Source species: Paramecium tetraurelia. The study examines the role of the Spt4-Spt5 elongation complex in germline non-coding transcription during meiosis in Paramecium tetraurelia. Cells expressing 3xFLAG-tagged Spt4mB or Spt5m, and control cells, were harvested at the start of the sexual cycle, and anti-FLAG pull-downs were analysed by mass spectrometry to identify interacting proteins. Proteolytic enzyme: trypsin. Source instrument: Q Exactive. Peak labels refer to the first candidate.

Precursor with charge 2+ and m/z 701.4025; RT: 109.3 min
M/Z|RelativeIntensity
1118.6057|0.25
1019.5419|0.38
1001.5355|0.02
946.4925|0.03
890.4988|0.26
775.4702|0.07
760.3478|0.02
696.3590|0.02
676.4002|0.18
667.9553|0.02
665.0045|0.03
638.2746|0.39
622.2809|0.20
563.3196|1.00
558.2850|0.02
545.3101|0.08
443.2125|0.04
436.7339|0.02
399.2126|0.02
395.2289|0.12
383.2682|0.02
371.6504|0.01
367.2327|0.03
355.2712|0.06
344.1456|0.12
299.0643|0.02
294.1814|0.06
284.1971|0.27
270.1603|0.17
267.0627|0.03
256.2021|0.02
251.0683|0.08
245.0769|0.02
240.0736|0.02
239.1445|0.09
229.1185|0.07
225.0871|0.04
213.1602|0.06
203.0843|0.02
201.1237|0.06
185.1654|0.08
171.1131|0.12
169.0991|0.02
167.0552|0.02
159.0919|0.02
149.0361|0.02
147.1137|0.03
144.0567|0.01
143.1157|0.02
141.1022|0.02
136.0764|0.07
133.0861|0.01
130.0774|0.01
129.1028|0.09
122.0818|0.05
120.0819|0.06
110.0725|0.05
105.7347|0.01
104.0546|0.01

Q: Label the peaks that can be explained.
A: 147.1137: y1 +K | 294.1814: y2 +F | 395.2289: y3 +T | 563.3196: y5 +PA | 676.4002: y6 +I | 775.4702: y7 +V | 890.4988: y8 +D | 1019.5419: y9 +E | 1118.6057: y10 +V | 171.1131: b2 +LG | 284.1971: b3 +I | 383.2682: b4 +V | 129.1028: y1-H2O | 545.3101: y5-H2O | 1001.5355: y9-H2O | 143.1157: a2 | 256.2021: a3 | 355.2712: a4 | 141.1022: int PA-CO | 169.0991: int PA | 185.1654: int IV-CO | 201.1237: int VE-CO | 213.1602: int IV | 229.1185: int VE | 245.0769: int ED | 344.1456: int VED | 443.2125: int VEDV | 120.0819: F immonium

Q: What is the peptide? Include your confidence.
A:
1. LGIVEDVIPATFK (prob. 0.99)

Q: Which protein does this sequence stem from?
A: Plectin/eS10 N-terminal domain-containing protein (GSPATT00009586001, A0CR54), residues 105 to 117; it is shared, with other genes numbering 5.